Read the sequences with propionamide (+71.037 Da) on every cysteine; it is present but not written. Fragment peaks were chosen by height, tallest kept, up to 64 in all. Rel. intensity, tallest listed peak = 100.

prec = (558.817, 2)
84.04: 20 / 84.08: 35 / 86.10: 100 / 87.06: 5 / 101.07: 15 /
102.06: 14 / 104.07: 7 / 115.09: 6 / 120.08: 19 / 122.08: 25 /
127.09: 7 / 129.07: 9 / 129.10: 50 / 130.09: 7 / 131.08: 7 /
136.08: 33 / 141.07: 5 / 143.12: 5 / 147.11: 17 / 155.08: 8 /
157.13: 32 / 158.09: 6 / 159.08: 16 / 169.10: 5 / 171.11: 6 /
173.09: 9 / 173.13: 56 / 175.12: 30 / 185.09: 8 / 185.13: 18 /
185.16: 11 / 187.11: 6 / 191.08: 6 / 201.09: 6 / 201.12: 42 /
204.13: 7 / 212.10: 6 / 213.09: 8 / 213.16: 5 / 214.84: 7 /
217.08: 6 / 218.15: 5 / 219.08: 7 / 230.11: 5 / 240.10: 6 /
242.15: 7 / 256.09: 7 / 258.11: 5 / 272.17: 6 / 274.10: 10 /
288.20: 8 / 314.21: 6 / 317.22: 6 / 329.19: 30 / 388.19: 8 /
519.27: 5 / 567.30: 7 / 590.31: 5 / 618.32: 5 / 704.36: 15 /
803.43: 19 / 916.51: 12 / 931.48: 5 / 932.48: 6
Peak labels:
m/z 147.11: y1
m/z 218.15: y2
m/z 317.22: y3
m/z 519.27: y5
m/z 590.31: y6
m/z 704.36: y7
m/z 803.43: y8
m/z 916.51: y9
m/z 201.12: b2
m/z 314.21: b3
m/z 129.10: y1-H2O
m/z 130.09: y1-NH3
m/z 173.13: a2
m/z 256.09: int. ASD-H2O
m/z 274.10: int. ASD
m/z 84.08: imm. K-NH3
m/z 86.10: imm. L/I
m/z 87.06: imm. N
Call: TVIVNASDVAK
Match probability: 99%
Chemical formula: C48H85N13O17
Share of listed intensity explained: 45%
Cleavages seen: 8 of 10
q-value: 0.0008
From protein: W2 domain-containing protein (PANT1444_LOCUS21774, A0A7S0I684)
Location: 17-27
Observed mass: 1115.619 Da
Residues whose order the peaks leave open: T1-V2, S7-D8

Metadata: Recorded for this sample: method: Q Exactive HF. The digesting enzyme was trypsin. The technique used to fragment the peptides was HCD.